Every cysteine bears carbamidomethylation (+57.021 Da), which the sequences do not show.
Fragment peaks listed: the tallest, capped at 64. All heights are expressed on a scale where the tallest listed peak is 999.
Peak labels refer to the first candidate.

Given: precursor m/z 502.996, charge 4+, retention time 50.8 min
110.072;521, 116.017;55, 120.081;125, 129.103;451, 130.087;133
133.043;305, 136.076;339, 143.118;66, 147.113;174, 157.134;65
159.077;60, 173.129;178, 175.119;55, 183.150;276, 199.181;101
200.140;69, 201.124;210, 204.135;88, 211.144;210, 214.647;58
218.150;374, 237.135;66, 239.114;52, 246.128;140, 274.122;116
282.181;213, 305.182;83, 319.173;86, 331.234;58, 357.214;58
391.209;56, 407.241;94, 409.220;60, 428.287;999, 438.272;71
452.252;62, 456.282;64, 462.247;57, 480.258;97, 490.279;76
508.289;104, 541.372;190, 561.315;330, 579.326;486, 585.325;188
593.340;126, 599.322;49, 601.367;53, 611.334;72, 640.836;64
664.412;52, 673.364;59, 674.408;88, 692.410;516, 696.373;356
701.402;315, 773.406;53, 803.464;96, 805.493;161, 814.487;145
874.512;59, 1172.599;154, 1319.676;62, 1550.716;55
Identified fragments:
  147.113 y1
  204.135 y2
  305.182 y3
  452.252 y4
  599.322 y5
  696.373 y6
  357.214 b3
  456.282 b4
  585.325 b5
  129.103 y1-H2O
  130.087 y1-NH3
  438.272 b4-H2O
  201.124 a2
  110.072 imm(H)
  120.081 imm(F)
  133.043 imm(C(cam))
Ranking:
* DLKVEICSACHPFFTGK [likely, 75%]
* DIKVEICSACHPFFTGK [long shot, 25%]
Observed mass: 2007.955 Da
Likely co-fragmented peptide: VAVHTAILCIPIAK (3+), giving y2 218.150, y3 331.234, b4 407.241, y4 428.287, b5 508.289, y5 541.372, b6 579.326, b7 692.410, y6 701.402, b8 805.493, y7 814.487

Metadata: Experimental condition: organism: Treponema phagedenis; material: cell pellet. Digestion of the proteins employed trypsin. Data were collected on Q Exactive.